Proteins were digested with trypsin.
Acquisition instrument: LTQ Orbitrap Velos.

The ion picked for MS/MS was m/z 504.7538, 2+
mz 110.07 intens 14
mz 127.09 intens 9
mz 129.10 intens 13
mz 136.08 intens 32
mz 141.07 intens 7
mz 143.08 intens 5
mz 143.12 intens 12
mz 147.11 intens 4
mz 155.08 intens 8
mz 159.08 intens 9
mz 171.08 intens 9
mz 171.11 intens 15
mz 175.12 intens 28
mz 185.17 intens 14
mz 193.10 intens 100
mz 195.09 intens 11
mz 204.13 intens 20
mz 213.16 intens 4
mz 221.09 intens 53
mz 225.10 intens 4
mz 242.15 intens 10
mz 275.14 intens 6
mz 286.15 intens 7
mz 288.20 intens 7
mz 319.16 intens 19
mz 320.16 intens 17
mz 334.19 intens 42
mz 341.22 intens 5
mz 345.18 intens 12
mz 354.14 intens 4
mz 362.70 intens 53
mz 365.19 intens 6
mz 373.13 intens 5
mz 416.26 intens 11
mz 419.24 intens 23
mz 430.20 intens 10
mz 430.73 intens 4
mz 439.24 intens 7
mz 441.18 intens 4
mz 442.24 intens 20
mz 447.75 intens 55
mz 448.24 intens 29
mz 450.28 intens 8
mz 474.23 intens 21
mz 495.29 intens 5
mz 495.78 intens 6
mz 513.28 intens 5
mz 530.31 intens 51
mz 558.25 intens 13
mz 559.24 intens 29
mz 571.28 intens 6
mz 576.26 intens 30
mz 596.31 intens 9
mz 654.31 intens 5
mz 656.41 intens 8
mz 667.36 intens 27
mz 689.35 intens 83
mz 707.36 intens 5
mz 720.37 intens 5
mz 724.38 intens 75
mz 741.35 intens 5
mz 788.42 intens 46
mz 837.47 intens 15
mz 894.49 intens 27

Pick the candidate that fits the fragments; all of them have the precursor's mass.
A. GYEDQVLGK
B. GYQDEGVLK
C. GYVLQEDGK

Select C (GYVLQEDGK). Number of matched b and y ions: 4 for A, 3 for B and 9 for C.

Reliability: 0.99
Fragment annotation:
  129.10 y1-H2O
  136.08 Imm-Y
  147.11 y1
  193.10 a2
  204.13 y2
  221.09 b2
  319.16 y3
  320.16 b3
  345.18 y6 2+
  373.13 int(QED)
  430.20 y4-H2O
  558.25 y5-H2O
  559.24 y5-NH3
  576.26 y5
  689.35 y6
  788.42 y7
Probably mixed in: LGLGHNQIR, charge 2, m/z 504.29; its peaks: b2 171.11, y1 175.12, y2 288.20, b4 341.22, y3 416.26, y4 530.31, y5 667.36, b7 720.37, y6 724.38, y7 837.47, y8 894.49